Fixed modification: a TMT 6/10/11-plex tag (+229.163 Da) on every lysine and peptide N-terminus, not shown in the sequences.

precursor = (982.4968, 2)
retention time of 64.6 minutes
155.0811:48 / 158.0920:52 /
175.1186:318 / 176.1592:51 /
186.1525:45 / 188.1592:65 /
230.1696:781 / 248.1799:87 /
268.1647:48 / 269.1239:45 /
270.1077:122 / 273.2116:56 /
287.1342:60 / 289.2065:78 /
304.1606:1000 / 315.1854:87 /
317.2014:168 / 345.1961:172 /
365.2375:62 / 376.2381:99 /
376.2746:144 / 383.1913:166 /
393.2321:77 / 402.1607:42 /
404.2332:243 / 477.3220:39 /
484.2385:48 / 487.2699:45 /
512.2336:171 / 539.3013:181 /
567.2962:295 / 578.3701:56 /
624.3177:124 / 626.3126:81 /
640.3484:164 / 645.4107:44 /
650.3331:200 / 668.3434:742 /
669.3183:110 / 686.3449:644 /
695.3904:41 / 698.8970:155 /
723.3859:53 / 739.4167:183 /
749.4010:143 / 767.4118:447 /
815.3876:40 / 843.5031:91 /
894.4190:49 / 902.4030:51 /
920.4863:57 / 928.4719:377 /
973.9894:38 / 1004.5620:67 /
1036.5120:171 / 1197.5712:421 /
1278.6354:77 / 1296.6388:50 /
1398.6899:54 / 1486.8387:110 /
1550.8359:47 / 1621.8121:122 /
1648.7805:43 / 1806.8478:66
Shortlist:
* SSYTVPGDLEPGLDER | 99%
Modifications: only the fixed ones
Bond coverage: 10 of 15
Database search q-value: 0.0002
Measured neutral mass: 1962.979 Da
Fragment assignments:
155.0811:48 "internal-PG" / 158.0920:52 "y1-NH3" /
175.1186:318 "y1" / 176.1592:51 "unknown" /
186.1525:45 "unknown" / 188.1592:65 "unknown" /
230.1696:781 "cleaved tag" / 248.1799:87 "unknown" /
268.1647:48 "internal-PGL" / 269.1239:45 "unknown" /
270.1077:122 "internal-PGD" / 273.2116:56 "unknown" /
287.1342:60 "y2-NH3" / 289.2065:78 "a1" /
304.1606:1000 "y2" / 315.1854:87 "unknown" /
317.2014:168 "b1" / 345.1961:172 "unknown" /
365.2375:62 "unknown" / 376.2381:99 "a2" /
376.2746:144 "unknown" / 383.1913:166 "internal-PGDL" /
393.2321:77 "unknown" / 402.1607:42 "y3-NH3" /
404.2332:243 "b2" / 477.3220:39 "unknown" /
484.2385:48 "unknown" / 487.2699:45 "unknown" /
512.2336:171 "internal-PGDLE" / 539.3013:181 "a3" /
567.2962:295 "b3" / 578.3701:56 "unknown" /
624.3177:124 "unknown" / 626.3126:81 "unknown" /
640.3484:164 "a4" / 645.4107:44 "unknown" /
650.3331:200 "b4-H2O" / 668.3434:742 "b4" /
669.3183:110 "y6-NH3" / 686.3449:644 "y6" /
695.3904:41 "unknown" / 698.8970:155 "unknown" /
723.3859:53 "unknown" / 739.4167:183 "a5" /
749.4010:143 "b5-H2O" / 767.4118:447 "b5" /
815.3876:40 "y7" / 843.5031:91 "unknown" /
894.4190:49 "unknown" / 902.4030:51 "unknown" /
920.4863:57 "unknown" / 928.4719:377 "y8" /
973.9894:38 "unknown" / 1004.5620:67 "unknown" /
1036.5120:171 "b8" / 1197.5712:421 "y11" /
1278.6354:77 "b10" / 1296.6388:50 "y12" /
1398.6899:54 "unknown" / 1486.8387:110 "unknown" /
1550.8359:47 "unknown" / 1621.8121:122 "unknown" /
1648.7805:43 "unknown" / 1806.8478:66 "unknown"

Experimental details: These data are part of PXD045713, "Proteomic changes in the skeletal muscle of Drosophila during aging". Species of origin: Drosophila melanogaster. Experimental condition: run type: fraction series; strain: w1118; material: thorax (skeletal muscle), male; mixed conditions: age 1 week and 8 weeks; fraction: 1. Proteins were digested with trypsin. Precursors were fragmented using HCD; instrument: Orbitrap Fusion.